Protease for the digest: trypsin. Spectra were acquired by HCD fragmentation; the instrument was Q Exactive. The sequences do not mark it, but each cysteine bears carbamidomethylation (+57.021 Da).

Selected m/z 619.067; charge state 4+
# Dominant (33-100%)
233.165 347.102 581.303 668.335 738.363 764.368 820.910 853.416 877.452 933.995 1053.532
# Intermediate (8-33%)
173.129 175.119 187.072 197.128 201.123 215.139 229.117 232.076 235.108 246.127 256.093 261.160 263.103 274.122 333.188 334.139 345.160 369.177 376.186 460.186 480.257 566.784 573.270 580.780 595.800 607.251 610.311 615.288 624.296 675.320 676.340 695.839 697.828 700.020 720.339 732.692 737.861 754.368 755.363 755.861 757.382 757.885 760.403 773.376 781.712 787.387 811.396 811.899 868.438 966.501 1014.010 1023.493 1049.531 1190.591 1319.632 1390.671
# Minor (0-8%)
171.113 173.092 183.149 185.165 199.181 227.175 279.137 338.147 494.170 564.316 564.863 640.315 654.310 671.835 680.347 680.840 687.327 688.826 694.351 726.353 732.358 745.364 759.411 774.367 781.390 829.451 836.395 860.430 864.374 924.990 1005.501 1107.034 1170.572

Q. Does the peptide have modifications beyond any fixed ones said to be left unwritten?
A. No.

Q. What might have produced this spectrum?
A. IFDACLILHAEHSLNASTFSAR
Est. probability: 0.99

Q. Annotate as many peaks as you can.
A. SL-28 internal at 173.129, y1 at 175.119, DA internal at 187.072, LI-28 internal at 199.181, SL internal at 201.123, LI internal at 227.175, AC internal at 232.076, a2 at 233.165, FS internal at 235.108, CL-28 internal at 246.127, b2 at 261.160, FD internal at 263.103, CL internal at 274.122, y3 at 333.188, FDA internal at 334.139, HAE internal at 338.147, ACL internal at 345.160, DAC internal at 347.102, b3 at 376.186, DACL internal at 460.186, y4 at 480.257, FDAC internal at 494.170, y5 at 581.303, y11^2 at 595.800, b5 at 607.251, y6 at 668.335, y18^3 at 676.340, y13-17^2 at 687.327, y13^2 at 695.839, y19^3 at 700.020, b6 at 720.339, y20^3 at 738.363, b13-18^2 at 745.364, b13^2 at 754.368, y14-18^2 at 755.363, y14-17^2 at 755.861, y14^2 at 764.368, y21^3 at 787.387, y15-18^2 at 811.899, y15^2 at 820.910, y8-17 at 836.395, y8 at 853.416, y16^2 at 877.452, y17-18^2 at 924.990, y17^2 at 933.995, y9 at 966.501, y18-17^2 at 1005.501, y18^2 at 1014.010, y19^2 at 1049.531, y10 at 1053.532, y20^2 at 1107.034, y11 at 1190.591, y12 at 1319.632, y13 at 1390.671

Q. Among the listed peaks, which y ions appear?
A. y1, y3, y4, y5, y6, y8, y9, y10, y11, y12, y13, y14, y15, y16, y17, y18, y19, y20 and y21.

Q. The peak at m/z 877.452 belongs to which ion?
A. The ion y16^2 accounts for m/z 877.452: the last 16 residues (ILHAEHSLNASTFSAR), charge 2+.